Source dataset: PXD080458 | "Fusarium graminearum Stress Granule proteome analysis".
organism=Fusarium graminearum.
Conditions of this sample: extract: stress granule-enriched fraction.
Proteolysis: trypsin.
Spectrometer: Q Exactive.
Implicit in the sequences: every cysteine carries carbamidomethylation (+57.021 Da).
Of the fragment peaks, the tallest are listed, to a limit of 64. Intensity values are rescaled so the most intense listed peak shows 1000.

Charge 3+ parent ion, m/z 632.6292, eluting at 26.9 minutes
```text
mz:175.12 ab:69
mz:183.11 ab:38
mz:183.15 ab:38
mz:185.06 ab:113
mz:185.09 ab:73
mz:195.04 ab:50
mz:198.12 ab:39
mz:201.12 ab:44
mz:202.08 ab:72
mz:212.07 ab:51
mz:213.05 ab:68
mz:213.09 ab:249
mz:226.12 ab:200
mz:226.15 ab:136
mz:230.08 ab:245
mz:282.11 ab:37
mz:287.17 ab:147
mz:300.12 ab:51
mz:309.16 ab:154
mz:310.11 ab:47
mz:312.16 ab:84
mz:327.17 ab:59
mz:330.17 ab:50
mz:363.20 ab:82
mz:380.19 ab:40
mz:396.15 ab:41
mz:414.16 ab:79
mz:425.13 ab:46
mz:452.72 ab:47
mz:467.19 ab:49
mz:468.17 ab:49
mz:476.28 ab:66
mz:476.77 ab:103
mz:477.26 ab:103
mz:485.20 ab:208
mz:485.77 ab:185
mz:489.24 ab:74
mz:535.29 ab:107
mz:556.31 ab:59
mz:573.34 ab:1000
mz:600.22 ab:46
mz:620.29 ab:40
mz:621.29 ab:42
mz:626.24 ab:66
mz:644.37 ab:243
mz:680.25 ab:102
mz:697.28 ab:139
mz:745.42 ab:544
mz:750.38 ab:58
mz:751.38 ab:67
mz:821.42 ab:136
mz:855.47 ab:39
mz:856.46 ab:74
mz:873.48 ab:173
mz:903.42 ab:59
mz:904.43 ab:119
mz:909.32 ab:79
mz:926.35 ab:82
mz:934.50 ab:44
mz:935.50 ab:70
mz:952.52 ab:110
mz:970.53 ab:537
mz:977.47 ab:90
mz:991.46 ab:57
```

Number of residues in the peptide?
18 residues long.

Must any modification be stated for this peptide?
Nope.

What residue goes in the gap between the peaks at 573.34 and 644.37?
The difference is 71.03, which corresponds to alanine (A), residue mass 71.04.

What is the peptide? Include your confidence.
DNPDPDSNAPQTAPLSTR [0.99]

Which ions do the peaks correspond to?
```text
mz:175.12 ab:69 y1
mz:183.11 ab:38 internal LS-H2O
mz:183.15 ab:38 unassigned
mz:185.06 ab:113 unassigned
mz:185.09 ab:73 internal PD-CO
mz:195.04 ab:50 unassigned
mz:198.12 ab:39 internal PQ-CO
mz:201.12 ab:44 internal LS
mz:202.08 ab:72 a2
mz:212.07 ab:51 b2-H2O
mz:213.05 ab:68 b2-NH3
mz:213.09 ab:249 internal PD
mz:226.12 ab:200 internal PQ
mz:226.15 ab:136 unassigned
mz:230.08 ab:245 b2
mz:282.11 ab:37 internal PDS-H2O
mz:287.17 ab:147 y5++
mz:300.12 ab:51 internal PDS
mz:309.16 ab:154 internal PQT-H2O
mz:310.11 ab:47 b3-NH3
mz:312.16 ab:84 unassigned
mz:327.17 ab:59 internal PQT
mz:330.17 ab:50 unassigned
mz:363.20 ab:82 y3
mz:380.19 ab:40 unassigned
mz:396.15 ab:41 unassigned
mz:414.16 ab:79 internal PDSN
mz:425.13 ab:46 b4-NH3
mz:452.72 ab:47 unassigned
mz:467.19 ab:49 unassigned
mz:468.17 ab:49 unassigned
mz:476.28 ab:66 y4
mz:476.77 ab:103 y9-H2O++
mz:477.26 ab:103 y9-NH3++
mz:485.20 ab:208 internal PDSNA
mz:485.77 ab:185 y9++
mz:489.24 ab:74 unassigned
mz:535.29 ab:107 unassigned
mz:556.31 ab:59 y5-NH3
mz:573.34 ab:1000 y5
mz:600.22 ab:46 unassigned
mz:620.29 ab:40 unassigned
mz:621.29 ab:42 unassigned
mz:626.24 ab:66 internal PDPDSN
mz:644.37 ab:243 y6
mz:680.25 ab:102 unassigned
mz:697.28 ab:139 unassigned
mz:745.42 ab:544 y7
mz:750.38 ab:58 unassigned
mz:751.38 ab:67 unassigned
mz:821.42 ab:136 unassigned
mz:855.47 ab:39 y8-H2O
mz:856.46 ab:74 y8-NH3
mz:873.48 ab:173 y8
mz:903.42 ab:59 unassigned
mz:904.43 ab:119 unassigned
mz:909.32 ab:79 b9-NH3
mz:926.35 ab:82 b9
mz:934.50 ab:44 unassigned
mz:935.50 ab:70 unassigned
mz:952.52 ab:110 y9-H2O
mz:970.53 ab:537 y9
mz:977.47 ab:90 unassigned
mz:991.46 ab:57 unassigned
```

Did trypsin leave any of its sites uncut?
Zero.

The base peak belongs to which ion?
The ion y5 accounts for m/z 573.34: the last 5 residues (PLSTR), charge 1+.